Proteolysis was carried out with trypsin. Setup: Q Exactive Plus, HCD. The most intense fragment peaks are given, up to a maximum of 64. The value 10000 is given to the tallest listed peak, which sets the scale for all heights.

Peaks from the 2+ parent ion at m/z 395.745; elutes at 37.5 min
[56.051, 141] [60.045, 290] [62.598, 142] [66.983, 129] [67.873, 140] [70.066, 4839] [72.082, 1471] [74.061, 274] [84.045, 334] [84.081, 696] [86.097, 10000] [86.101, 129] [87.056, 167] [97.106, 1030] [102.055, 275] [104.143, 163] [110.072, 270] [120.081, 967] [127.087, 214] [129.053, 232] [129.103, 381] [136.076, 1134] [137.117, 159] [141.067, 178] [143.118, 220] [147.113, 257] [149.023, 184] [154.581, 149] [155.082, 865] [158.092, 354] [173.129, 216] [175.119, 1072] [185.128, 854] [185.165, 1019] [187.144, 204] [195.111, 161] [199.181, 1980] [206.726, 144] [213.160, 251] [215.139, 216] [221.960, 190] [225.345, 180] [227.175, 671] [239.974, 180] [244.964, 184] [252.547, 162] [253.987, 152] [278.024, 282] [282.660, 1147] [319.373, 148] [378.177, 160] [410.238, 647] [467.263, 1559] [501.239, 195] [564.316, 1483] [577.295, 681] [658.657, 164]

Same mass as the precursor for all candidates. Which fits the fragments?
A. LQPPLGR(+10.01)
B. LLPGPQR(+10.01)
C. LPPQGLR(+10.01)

Pick B, LLPGPQR(+10.01). b and y ions matched in the spectrum: 1 for A, 6 for B and 1 for C.

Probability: 0.90
Fragment assignments: immonium P = 70.066; immonium Q-NH3 = 84.045; immonium L/I = 86.097; int PG-CO = 127.087; int PG = 155.082; y1 = 185.128; a2 = 199.181; b2 = 227.175; y5^2 = 282.660; y3 = 410.238; y4 = 467.263; y5 = 564.316